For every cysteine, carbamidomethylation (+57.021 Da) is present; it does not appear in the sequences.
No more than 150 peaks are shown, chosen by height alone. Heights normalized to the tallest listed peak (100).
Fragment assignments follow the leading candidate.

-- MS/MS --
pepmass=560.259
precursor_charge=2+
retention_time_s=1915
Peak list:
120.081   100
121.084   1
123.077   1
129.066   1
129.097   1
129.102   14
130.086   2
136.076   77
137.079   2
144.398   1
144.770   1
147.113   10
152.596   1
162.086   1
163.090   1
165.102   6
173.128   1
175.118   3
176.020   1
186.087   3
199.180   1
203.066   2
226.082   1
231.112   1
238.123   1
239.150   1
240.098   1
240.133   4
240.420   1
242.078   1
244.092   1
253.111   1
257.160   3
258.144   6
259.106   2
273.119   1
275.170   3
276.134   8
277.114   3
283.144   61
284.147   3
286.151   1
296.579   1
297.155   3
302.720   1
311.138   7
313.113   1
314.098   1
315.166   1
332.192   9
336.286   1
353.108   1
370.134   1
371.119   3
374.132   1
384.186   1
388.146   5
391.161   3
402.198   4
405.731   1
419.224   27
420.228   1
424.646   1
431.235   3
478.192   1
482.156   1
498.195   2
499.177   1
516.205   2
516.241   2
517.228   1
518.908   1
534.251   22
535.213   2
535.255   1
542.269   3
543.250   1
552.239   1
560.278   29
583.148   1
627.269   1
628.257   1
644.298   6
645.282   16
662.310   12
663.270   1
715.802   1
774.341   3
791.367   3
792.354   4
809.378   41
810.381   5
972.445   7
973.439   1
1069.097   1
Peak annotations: 147.113 y1 | 275.170 y2 | 332.192 y3 | 419.224 y4 | 534.251 y5 | 662.310 y6 | 809.378 y7 | 972.445 y8 | 311.138 b2 | 129.102 y1-H2O | 130.086 y1-NH3 | 257.160 y2-H2O | 258.144 y2-NH3 | 315.166 y3-NH3 | 402.198 y4-NH3 | 516.241 y5-H2O | 517.228 y5-NH3 | 644.298 y6-H2O | 645.282 y6-NH3 | 791.367 y7-H2O | 792.354 y7-NH3 | 283.144 a2 | 186.087 GQ internal | 203.066 DS internal | 244.092 QD internal | 273.119 SGQ internal | 276.134 FQ internal | 388.146 QDSG internal | 391.161 FQD internal | 478.192 FQDS internal | 120.081 Imm-F | 136.076 Imm-Y | 121.084 Imm-F isotope | 137.079 Imm-Y isotope | 284.147 a2 isotope | 420.228 y4 isotope | 535.255 y5 isotope | 810.381 y7 isotope
First choice: FYFQDSGQK
Chance of being right: 99%
Calculated mass: 1118.5033 Da; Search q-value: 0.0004; Neutral mass: 1118.503 Da; Order not shown by the fragments: none

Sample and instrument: Proteins were digested with trypsin. Note that the instrument was Orbitrap Fusion.